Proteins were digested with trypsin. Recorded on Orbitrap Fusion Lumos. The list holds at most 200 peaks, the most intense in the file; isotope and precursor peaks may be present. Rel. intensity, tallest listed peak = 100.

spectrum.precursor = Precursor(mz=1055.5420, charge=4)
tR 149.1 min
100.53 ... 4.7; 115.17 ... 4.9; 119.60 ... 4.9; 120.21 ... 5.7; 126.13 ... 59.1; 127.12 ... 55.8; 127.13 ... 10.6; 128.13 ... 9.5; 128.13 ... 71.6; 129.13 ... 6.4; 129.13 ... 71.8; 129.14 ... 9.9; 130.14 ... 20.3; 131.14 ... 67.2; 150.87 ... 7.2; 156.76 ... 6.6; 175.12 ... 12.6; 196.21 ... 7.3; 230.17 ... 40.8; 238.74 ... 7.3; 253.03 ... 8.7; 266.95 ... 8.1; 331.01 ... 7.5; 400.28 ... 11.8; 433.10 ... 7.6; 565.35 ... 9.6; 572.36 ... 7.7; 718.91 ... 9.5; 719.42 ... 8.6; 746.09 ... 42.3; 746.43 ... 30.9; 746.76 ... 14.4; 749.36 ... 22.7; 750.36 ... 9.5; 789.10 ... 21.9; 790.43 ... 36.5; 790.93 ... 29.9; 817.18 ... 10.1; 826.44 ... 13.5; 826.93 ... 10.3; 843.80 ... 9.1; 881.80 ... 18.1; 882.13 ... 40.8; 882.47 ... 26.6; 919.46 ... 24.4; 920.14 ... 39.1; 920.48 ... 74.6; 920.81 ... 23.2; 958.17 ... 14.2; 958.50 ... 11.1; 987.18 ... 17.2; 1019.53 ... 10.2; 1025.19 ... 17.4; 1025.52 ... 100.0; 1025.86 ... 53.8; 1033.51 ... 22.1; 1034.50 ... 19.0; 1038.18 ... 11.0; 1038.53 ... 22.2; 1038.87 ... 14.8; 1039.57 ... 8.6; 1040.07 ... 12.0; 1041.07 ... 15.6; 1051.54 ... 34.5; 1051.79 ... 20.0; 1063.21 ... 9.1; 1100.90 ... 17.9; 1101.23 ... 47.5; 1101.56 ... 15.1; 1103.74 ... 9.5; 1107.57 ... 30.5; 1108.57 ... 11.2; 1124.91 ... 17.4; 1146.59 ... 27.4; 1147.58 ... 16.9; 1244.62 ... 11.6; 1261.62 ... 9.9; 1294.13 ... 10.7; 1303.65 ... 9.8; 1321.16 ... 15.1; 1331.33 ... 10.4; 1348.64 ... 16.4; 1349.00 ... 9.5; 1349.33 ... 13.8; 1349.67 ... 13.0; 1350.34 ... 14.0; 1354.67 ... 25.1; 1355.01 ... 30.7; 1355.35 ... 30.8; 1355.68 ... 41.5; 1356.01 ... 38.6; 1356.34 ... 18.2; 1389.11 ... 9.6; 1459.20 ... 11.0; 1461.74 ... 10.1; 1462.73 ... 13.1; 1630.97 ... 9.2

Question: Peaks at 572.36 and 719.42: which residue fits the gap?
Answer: Observed 147.06, residue mass 147.07, matched to phenylalanine (F).

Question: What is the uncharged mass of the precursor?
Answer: The calculation (m/z − 1.00728) × 4 returns 4218.139 Da.

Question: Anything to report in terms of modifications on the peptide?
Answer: Yes, a TMT 6/10/11-plex tag on the N-terminus, carbamidomethylation on C6, a TMT 6/10/11-plex tag on K9 and a TMT 6/10/11-plex tag on K13.

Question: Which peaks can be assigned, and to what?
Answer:
126.13	reporter ion
127.12	reporter ion
127.13	reporter ion
128.13	reporter ion
128.13	reporter ion
129.13	reporter ion
129.13	reporter ion
129.14	reporter ion
130.14	reporter ion
131.14	reporter ion
175.12	y1
230.17	tag ion
400.28	b2
572.36	b4
719.42	b5
746.09	b14+++
746.43	b14+++ isotope
746.76	b14+++ 2nd isotope
749.36	y6
789.10	b15+++
790.43	b10++
790.93	b10++ isotope
881.80	b17+++
882.13	b17+++ isotope
882.47	b17+++ 2nd isotope
919.46	y8
920.14	b18+++
920.48	b18+++ isotope
920.81	b18+++ 2nd isotope
1025.19	b21+++
1033.51	y9
1034.50	y9 isotope
1038.18	y23+++
1100.90	b23+++
1101.23	b23+++ isotope
1101.56	b23+++ 2nd isotope
1107.57	b8
1108.57	b8 isotope
1146.59	y10
1261.62	y11
1348.64	y12
1349.00	b30+++
1349.33	b30+++ isotope
1349.67	b30+++ 2nd isotope
1461.74	y13

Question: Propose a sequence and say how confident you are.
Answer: (tmt)-GLATFC(cam)LDK(tmt)DALK(tmt)DEYDDLSDLNAVQMESVR [very high]